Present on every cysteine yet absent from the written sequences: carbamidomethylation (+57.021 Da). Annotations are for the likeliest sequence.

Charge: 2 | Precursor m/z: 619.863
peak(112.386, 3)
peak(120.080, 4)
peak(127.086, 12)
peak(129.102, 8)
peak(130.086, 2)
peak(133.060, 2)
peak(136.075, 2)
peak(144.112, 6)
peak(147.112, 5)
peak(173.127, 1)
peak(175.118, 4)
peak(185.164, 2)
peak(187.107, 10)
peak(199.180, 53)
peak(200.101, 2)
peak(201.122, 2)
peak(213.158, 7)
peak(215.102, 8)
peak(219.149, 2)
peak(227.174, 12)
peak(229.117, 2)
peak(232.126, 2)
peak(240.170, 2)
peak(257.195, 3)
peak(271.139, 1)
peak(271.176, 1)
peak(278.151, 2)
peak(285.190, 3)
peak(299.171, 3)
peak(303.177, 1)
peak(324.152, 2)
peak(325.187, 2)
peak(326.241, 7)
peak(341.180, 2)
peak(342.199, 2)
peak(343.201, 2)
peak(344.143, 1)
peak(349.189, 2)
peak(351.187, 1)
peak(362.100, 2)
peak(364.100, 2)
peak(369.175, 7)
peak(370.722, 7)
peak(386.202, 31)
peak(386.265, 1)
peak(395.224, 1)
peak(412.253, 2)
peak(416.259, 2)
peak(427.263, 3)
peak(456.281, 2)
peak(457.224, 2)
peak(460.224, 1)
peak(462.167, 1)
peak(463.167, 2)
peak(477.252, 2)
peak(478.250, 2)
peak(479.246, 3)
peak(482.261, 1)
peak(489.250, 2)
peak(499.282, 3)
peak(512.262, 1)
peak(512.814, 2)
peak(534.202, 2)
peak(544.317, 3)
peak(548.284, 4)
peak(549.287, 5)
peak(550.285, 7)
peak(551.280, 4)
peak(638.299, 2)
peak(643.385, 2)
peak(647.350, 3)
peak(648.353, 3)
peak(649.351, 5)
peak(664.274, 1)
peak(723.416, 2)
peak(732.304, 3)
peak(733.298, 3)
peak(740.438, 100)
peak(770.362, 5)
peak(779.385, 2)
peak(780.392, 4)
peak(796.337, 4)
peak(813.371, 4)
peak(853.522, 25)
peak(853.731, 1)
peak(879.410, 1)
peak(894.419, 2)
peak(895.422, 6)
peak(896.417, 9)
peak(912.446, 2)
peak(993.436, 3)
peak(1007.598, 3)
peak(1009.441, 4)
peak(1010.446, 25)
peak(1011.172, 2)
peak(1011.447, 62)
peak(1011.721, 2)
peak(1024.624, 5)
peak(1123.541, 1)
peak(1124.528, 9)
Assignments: y6 at 740.438 | b3 at 386.202 | y7 at 853.522 | a2 at 187.107 | b2 at 215.102 | b3-NH3 at 369.175 | y6++ at 370.722 | y8 at 1024.624 | y1 at 175.118 | y8-NH3 at 1007.598 | y4 at 544.317 | y7++ at 427.263 | b4 at 499.282 | y5 at 643.385 | y6-NH3 at 723.416 | PVQ internal at 325.187 | y3 at 416.259 | y8++ at 512.814 | b4-NH3 at 482.261 | y2 at 303.177
Possible peptides:
* DVK[+43.0058]LPVQLQR (0.90)
Matched intensity: 37% | Cleavages seen: 8 of 9 | Residues whose order the peaks leave open: D1-V2

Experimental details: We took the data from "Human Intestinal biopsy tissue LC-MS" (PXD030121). The origin of the sample is Homo sapiens. Experimental condition: material: colon biopsy tissue; clinical group: severe ulcerative colitis; treatment: none (no infliximab history). Digest: trypsin. Instrument: Orbitrap Exploris 480 (fragmentation by HCD).